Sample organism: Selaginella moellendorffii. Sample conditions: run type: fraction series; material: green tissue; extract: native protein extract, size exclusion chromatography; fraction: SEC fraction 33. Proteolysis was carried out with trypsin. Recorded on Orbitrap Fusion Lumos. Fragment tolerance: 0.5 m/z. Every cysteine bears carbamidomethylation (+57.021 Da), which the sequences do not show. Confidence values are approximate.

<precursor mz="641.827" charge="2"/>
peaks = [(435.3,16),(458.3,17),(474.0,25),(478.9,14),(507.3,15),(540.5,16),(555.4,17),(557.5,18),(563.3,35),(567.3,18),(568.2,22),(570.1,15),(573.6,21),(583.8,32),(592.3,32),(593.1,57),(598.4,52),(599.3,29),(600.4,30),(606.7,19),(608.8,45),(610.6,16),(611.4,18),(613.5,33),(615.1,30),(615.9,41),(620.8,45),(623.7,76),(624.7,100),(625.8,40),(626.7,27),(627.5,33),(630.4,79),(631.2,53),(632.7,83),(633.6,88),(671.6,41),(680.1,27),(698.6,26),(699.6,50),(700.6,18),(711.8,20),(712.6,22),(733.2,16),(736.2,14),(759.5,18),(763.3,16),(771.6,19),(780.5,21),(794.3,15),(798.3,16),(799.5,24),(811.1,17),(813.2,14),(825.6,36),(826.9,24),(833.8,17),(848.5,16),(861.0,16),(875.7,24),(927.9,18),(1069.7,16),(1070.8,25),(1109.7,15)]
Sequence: VNDENLYLFR - 99%
Modifications: none
Chemical formula: C58H87N15O18
Theoretical neutral mass: 1281.6354 Da
Backbone bonds with an ion: 5 of 9
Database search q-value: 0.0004
Measured neutral mass: 1281.639 Da
Residues the ladder does not order: D3-E4, N5-L6, L8-R10
Assigned peaks:
* 633.6 = parent-17(2+)
* 632.7 = parent-18(2+)
* 598.4 = y4
* 825.6 = y6
* 592.3 = y9(2+)
* 458.3 = b4
* 435.3 = y3
* 1069.7 = y8
* 848.5 = b7